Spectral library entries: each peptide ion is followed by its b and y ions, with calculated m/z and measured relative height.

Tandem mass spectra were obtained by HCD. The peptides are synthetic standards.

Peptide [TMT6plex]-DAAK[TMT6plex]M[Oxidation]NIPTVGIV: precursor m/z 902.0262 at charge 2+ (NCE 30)
[231.170,2] y2
[345.197,12] b1
[387.260,3] y4
[416.234,3] b2
[487.271,3] b3
[553.307,21] b6^2
[585.361,37] y6
[609.849,100] b7^2
[658.376,9] b8^2
[708.900,45] b9^2
[758.434,65] b10^2
[786.945,90] b11^2
[843.487,71] b12^2
[844.529,6] b4
[991.565,2] b5
[1105.608,5] b6
[1218.692,33] b7
[1458.855,3] y12

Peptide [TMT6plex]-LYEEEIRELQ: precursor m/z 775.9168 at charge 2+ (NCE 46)
[147.076,43] y1
[260.160,14] y2
[343.254,76] b1
[506.318,58] b2
[545.304,12] y4
[581.819,5] b7^2
[635.360,94] b3
[658.388,36] y5
[764.403,100] b4
[787.431,13] y6
[893.445,95] b5
[916.473,10] y7
[1006.529,15] b6
[1045.516,5] y8
[1208.579,10] y9

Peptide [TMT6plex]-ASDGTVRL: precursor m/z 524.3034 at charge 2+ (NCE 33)
[132.102,5] y1
[288.203,3] y2
[301.207,12] b1
[387.271,4] y3
[388.239,5] b2
[458.756,43] b7^2
[503.266,100] b3
[545.341,97] y5
[560.288,6] b4
[660.367,6] y6
[661.335,25] b5
[747.400,9] y7
[760.404,13] b6

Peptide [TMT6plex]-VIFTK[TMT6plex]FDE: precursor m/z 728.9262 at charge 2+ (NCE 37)
[329.239,100] b1
[442.323,57] b2
[524.352,19] b5^2
[589.391,27] b3
[597.886,9] b6^2
[655.400,74] b7^2
[690.439,18] b4
[767.414,15] y4
[868.461,29] y5
[1015.530,30] y6
[1128.614,36] y7

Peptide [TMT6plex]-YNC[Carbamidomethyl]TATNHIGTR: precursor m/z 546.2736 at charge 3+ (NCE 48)
[175.119,58] y1
[276.167,6] y2
[292.169,7] y5^2
[333.188,66] y3
[393.234,100] b1
[446.272,59] y4
[507.276,84] b2
[583.331,18] y5
[667.307,28] b3
[697.374,13] y6
[768.355,21] b4
[798.422,10] y7
[839.392,11] b5
[869.459,6] y8
[940.440,4] b6
[1054.483,3] b7

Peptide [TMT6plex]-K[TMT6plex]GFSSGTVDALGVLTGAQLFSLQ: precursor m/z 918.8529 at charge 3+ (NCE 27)
[147.076,36] y1
[260.160,24] y2
[347.193,12] y3
[494.261,13] y4
[562.329,1] b7^2
[607.345,5] y5
[611.863,5] b8^2
[669.377,15] b9^2
[704.895,18] b10^2
[735.404,3] y6
[761.438,36] b11^2
[789.948,42] b12^2
[839.482,100] b13^2
[863.462,3] y8
[896.024,62] b14^2
[946.548,33] b15^2
[964.510,3] y9
[975.059,10] b16^2
[1010.578,32] b17^2
[1074.607,35] b18^2
[1077.594,5] y10
[1131.149,29] b19^2
[1204.683,18] b20^2
[1233.684,1] y12
[1248.199,12] b21^2
[1304.741,3] b22^2

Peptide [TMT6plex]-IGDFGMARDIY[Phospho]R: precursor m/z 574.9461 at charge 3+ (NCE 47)
[175.119,54] y1
[343.254,18] b1
[400.276,15] b2
[401.684,1] y5^2
[418.149,14] y2
[437.203,2] y6^2
[502.723,1] y7^2
[515.303,100] b3
[531.233,38] y3
[539.289,3] b8^2
[596.803,15] b9^2
[604.768,12] y9^2
[646.260,20] y4
[662.371,14] b4
[690.792,2] y11^2
[719.393,27] b5
[921.470,3] b7

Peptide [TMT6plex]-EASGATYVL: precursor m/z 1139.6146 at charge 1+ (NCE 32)
[231.170,2] y2
[359.213,57] b1
[430.250,47] b2
[517.282,40] b3
[574.303,52] b4
[645.341,88] b5
[746.388,100] b6
[909.452,84] b7
[1008.520,54] b8

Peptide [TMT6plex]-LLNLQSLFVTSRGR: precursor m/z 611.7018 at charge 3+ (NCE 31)
[175.119,33] y1
[343.254,33] b1
[570.381,100] b3
[576.321,67] y5
[675.390,33] y6
[683.465,67] b4
[689.383,33] y12^2
[745.926,100] y13^2
[811.524,33] b5
[822.458,67] y7
[829.993,33] b13^2
[898.556,67] b6
[1011.640,33] b7

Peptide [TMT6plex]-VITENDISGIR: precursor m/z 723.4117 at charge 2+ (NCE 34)
[175.119,56] y1
[288.203,6] y2
[329.239,97] b1
[345.224,7] y3
[432.257,11] y4
[442.323,41] b2
[543.370,15] b3
[545.341,100] y5
[660.367,4] y6
[672.413,15] b4
[774.410,13] y7
[786.456,6] b5
[901.483,52] b6
[903.453,8] y8
[1004.501,17] y9
[1014.567,6] b7
[1101.599,6] b8
[1117.585,24] y10
[1158.620,7] b9
[1271.704,4] b10

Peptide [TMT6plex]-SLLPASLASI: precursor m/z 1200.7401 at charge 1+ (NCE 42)
[219.134,1] y2
[317.202,100] b1
[430.286,89] b2
[543.370,38] b3
[640.423,2] b4
[711.460,5] b5
[798.492,3] b6

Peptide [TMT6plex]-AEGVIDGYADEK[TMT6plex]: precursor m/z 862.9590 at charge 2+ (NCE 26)
[301.207,17] b1
[376.276,27] y1
[430.250,29] b2
[487.271,10] b3
[505.318,83] y2
[586.340,35] b4
[620.345,11] y3
[691.382,13] y4
[699.424,23] b5
[712.859,2] y11^2
[814.451,100] b6
[854.446,36] y5
[871.472,6] b7
[911.467,100] y6
[1026.494,26] y7
[1034.536,10] b8
[1105.573,7] b9
[1139.578,26] y8
[1220.600,47] b10
[1238.647,3] y9
[1295.668,18] y10
[1349.642,10] b11
[1424.711,10] y11